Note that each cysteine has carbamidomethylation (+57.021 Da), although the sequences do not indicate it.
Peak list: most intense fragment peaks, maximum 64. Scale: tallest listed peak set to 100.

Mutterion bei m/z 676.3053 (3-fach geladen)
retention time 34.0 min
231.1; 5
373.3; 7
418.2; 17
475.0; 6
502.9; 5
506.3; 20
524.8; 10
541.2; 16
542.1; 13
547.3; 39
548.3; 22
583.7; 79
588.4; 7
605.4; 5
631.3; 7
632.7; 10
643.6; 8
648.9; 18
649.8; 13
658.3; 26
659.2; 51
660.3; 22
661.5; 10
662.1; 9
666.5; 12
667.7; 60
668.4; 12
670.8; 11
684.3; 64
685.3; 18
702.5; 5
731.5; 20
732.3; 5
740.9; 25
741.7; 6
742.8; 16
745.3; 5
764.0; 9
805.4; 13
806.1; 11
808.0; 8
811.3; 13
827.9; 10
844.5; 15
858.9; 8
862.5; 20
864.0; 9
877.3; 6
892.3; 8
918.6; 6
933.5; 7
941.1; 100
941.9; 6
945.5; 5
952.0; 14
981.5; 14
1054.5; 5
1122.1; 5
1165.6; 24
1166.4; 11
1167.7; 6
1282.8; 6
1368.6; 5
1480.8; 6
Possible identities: {"YM[+15.9949]PADEEELAMALEDGVK": "confident"}
Chemical formula: C86H135N19O33S2
Error: +1.5 ppm
Share of listed intensity explained: 47%
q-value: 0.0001
Observed mass: 2025.894 Da
Order taken from the database: Y1-M2, P3-E7, D15-V17
Peak labels:
231.1; 5 ?
373.3; 7 ?
418.2; 17 y4
475.0; 6 ?
502.9; 5 ?
506.3; 20 ?
524.8; 10 ?
541.2; 16 ?
542.1; 13 ?
547.3; 39 y5
548.3; 22 ?
583.7; 79 b10²⁺
588.4; 7 y11²⁺
605.4; 5 ?
631.3; 7 ?
632.7; 10 ?
643.6; 8 ?
648.9; 18 b11²⁺
649.8; 13 ?
658.3; 26 ?
659.2; 51 ?
660.3; 22 ?
661.5; 10 ?
662.1; 9 ?
666.5; 12 ?
667.7; 60 ?
668.4; 12 ?
670.8; 11 ?
684.3; 64 b12²⁺
685.3; 18 ?
702.5; 5 ?
731.5; 20 y7
732.3; 5 y7 isotope
740.9; 25 b13²⁺
741.7; 6 ?
742.8; 16 ?
745.3; 5 ?
764.0; 9 ?
805.4; 13 b14²⁺
806.1; 11 ?
808.0; 8 ?
811.3; 13 ?
827.9; 10 ?
844.5; 15 y8-H2O
858.9; 8 y16²⁺
862.5; 20 y8
864.0; 9 ?
877.3; 6 ?
892.3; 8 ?
918.6; 6 ?
933.5; 7 y9
941.1; 100 b17²⁺
941.9; 6 ?
945.5; 5 ?
952.0; 14 ?
981.5; 14 b8
1054.5; 5 ?
1122.1; 5 ?
1165.6; 24 b10
1166.4; 11 b10 isotope
1167.7; 6 ?
1282.8; 6 ?
1368.6; 5 ?
1480.8; 6 b13

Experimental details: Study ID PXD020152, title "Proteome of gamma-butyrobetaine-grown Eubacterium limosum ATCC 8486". Origin (species): Eubacterium limosum. The sample: strain: ATCC 8486; genome: CP019962.1; material: cells; treatment: gamma-butyrobetaine as growth substrate; dose: 50 mM; medium: defined anaerobic low salt medium. Proteins were cut into peptides with trypsin. Source instrument: Orbitrap Fusion. Fragment m/z values are accurate only to about 0.5.